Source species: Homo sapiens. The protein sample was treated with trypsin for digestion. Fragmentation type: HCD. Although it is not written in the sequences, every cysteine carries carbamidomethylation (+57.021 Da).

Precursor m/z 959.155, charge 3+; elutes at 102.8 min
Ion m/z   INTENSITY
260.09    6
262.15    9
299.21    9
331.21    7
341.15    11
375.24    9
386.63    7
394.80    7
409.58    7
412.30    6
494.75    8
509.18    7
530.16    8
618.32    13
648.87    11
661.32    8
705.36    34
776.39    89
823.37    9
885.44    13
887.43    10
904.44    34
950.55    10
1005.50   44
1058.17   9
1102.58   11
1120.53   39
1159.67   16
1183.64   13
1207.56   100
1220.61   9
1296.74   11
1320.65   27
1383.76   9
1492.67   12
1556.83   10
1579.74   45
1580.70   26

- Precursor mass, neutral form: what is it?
  With 1.00728 as the proton mass, (m/z − 1.00728) × 3 = 2874.443 Da.

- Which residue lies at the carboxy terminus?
  Arginine, R.

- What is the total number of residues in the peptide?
  It has 27 residues.

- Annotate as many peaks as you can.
  262.15 [y2 +SR], 375.24 [y3 +L], 618.32 [y5 +NE], 705.36 [y6 +S], 776.39 [y7 +A], 904.44 [y8 +Q], 1005.50 [y9 +T], 1120.53 [y10 +D], 1207.56 [y11 +S], 1320.65 [y12 +I], 1492.67 [y14 +GD], 1579.74 [y15 +S], 299.21 [b3 +GKI], 1183.64 [b11], 1296.74 [b12 +I], 648.87 [b12++], 1383.76 [b13 +S], 887.43 [y8-NH3], 260.09 [int. SGD], 341.15 [int. PEN]

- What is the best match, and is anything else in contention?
  GKIPENLGLNFISGDISDTQASNELSR
Probability correct: 0.99

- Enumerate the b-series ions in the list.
  b3, b11, b12 and b13.